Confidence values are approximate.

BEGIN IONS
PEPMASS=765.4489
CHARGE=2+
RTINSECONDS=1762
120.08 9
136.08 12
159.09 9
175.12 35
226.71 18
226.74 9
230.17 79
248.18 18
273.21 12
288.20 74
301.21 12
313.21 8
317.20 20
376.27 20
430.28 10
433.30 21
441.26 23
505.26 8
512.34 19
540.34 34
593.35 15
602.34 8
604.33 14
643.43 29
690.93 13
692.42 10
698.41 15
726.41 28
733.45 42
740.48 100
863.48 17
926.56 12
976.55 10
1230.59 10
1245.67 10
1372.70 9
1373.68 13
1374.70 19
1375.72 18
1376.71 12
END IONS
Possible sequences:
1. (tmt)-M(ox)QVWPPIGK(tmt), 99%
PTMs: a TMT 6/10/11-plex tag on the N-terminus, oxidation on M1 and a TMT 6/10/11-plex tag on K9; Elemental formula: C66[13C]8H118N14[15N]2O16S; Theoretical neutral mass: 1528.8842 Da; Mass error: -0.6 ppm; Share of listed intensity explained: 49%; Bonds covered: 6 of 8; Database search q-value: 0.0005; Stretches of unproven order: M1-Q2, P6-I7
What each peak is: 376.27 -> y1; 433.30 -> y2; 643.43 -> y4; 740.48 -> y5; 926.56 -> y6; 505.26 -> b2; 604.33 -> b3; 441.26 -> b2-CH4SO; 540.34 -> b3-CH4SO; 726.41 -> b4-CH4SO; 733.45 -> parent-CH4SO 2+; 159.09 -> imm. W; 230.17 -> intact tag

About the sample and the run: This sample is of Arabidopsis thaliana origin. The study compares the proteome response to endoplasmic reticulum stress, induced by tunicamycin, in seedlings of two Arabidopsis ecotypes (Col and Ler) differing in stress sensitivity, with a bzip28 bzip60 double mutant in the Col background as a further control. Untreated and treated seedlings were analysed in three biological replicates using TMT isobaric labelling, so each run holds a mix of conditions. Recorded for this sample: material: whole seedlings. Enzyme used for proteolysis: trypsin. Fragmentation: HCD; instrument: Q Exactive.